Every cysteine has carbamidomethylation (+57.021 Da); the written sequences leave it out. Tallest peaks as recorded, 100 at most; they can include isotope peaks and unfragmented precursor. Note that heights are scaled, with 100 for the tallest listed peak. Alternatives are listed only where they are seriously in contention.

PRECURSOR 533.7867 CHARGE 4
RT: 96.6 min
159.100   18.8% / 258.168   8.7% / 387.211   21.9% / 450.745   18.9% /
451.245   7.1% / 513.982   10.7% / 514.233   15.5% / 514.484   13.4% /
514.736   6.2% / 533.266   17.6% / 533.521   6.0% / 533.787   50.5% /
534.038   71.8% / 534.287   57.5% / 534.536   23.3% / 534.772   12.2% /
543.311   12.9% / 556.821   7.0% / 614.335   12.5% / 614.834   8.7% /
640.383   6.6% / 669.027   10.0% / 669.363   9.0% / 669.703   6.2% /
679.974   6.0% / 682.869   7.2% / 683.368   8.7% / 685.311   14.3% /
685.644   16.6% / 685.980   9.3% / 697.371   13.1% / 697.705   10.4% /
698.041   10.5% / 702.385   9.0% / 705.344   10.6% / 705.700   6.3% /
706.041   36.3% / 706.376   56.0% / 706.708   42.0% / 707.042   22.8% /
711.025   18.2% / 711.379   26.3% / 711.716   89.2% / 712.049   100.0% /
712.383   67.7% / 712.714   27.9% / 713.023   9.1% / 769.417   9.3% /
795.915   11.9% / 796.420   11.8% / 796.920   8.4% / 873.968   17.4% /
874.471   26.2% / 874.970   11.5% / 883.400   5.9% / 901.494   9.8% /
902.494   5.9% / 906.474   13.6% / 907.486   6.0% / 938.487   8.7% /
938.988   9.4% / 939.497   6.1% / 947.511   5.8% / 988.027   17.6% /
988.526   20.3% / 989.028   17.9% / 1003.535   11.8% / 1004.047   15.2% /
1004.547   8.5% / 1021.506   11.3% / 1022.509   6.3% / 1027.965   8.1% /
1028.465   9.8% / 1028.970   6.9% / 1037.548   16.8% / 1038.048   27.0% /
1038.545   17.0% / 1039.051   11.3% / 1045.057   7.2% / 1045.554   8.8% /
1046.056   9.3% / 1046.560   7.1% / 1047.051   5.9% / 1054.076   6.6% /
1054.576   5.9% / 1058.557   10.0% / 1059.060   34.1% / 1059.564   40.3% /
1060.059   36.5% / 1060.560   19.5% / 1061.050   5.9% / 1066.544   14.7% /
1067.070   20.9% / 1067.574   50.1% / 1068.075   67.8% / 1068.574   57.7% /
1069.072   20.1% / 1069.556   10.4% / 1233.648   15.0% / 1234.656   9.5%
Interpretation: [-17.0265]-QILEREHDLVLPM[+15.9949]REVR
How sure: 99%
Modifications: cyclisation to pyroglutamate on the N-terminus and oxidation on M13
Molecular formula: C92H154N28O28S
Calculated mass: 2131.1208 Da
Share of listed intensity explained: 34%
Backbone bonds with an ion: 10 of 16
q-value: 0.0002
From protein: Fatty acid synthase (Fasn, P19096)
Species: Mus musculus
Order taken from the database: I2-R5, L9-V10, L11-M13
Identified fragments:
precursor++++ 13C: 534.038
precursor++++ 13C2: 534.287
precursor++++: 533.787
precursor+++: 711.379
c14++ 13C: 874.471
precursor++++ 13C3: 534.536
z3+: 387.211
c16++ 13C: 988.526
z7++: 450.745
z1+: 159.100
c16++ 13C2: 989.028
c16++: 988.027
c14++: 873.968
c10+: 1233.648
c7+: 906.474
z4+: 543.311
z10++: 614.335
c13++: 795.915
c13++ 13C: 796.420
c14++ 13C2: 874.970
c8+: 1021.506
z16+++: 669.027
z7+H+: 901.494
c10+ 13C: 1234.656
c15++ 13C: 938.988
c6+: 769.417
z16+++ 13C: 669.363
z10++ 13C: 614.834
z2+: 258.168
c15++: 938.487
z11++ 13C: 683.368
c13++ 13C2: 796.920
z11++: 682.869
z7++ 13C: 451.245
z9++: 556.821
c5+: 640.383
c8+ 13C: 1022.509
z16+++ 13C2: 669.703
c15++ 13C2: 939.497
z7+H+ 13C: 902.494

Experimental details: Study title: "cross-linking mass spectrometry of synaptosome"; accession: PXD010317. The origin of the sample is Mus musculus. Sample conditions: run type: fraction series; strain: C57BL/6; material: hippocampus; extract: synaptosome fraction; treatment: DSSO cross-linking; fraction: SCX fraction 19. Digestion enzyme: trypsin. The mass spectrometer used was LTQ Orbitrap Elite, with ETD as the fragmentation method.